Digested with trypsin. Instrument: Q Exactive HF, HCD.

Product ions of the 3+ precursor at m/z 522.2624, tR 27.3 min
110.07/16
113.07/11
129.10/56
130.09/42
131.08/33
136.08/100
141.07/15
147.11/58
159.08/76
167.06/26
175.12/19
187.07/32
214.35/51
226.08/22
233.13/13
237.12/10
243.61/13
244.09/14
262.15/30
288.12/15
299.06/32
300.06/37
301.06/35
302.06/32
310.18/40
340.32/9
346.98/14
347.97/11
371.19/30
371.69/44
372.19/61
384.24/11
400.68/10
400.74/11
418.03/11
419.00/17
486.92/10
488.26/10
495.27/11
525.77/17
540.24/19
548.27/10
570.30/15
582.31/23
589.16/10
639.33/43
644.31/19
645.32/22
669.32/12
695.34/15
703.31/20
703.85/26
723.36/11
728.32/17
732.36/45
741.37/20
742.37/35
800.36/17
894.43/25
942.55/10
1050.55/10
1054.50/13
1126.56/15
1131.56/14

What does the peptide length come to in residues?
14 residues in total.

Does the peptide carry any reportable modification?
No reportable modification.

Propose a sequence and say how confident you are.
TGENLRPQNGSTYK
Est. probability: 99%

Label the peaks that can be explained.
y(1) (147.11), y(2) (310.18), y(6) (669.32), y(8) (894.43), y(9)^2 (525.77), y(10)^2 (582.31), y(11)^2 (639.33), y(12)^2 (703.85), y(13)^2 (732.36), b(2) (159.08), b(3) (288.12), y(1)-H2O (129.10), y(1)-NH3 (130.09), y(12)-NH3^2 (695.34), y(13)-H2O^2 (723.36), b(2)-H2O (141.07), a(2) (131.08), int NLR (384.24), imm(Y) (136.08)

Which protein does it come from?
Zinc finger protein castor homolog 1 (Casz1, Q9CWL2, Mus musculus), residues 320 to 333.

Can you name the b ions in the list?
b2 and b3.

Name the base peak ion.
What appears at m/z 136.08 is imm(Y), namely the immonium ion of tyrosine.

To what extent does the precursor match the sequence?
A theoretical m/z of 522.2620 puts the error at +0.8 ppm.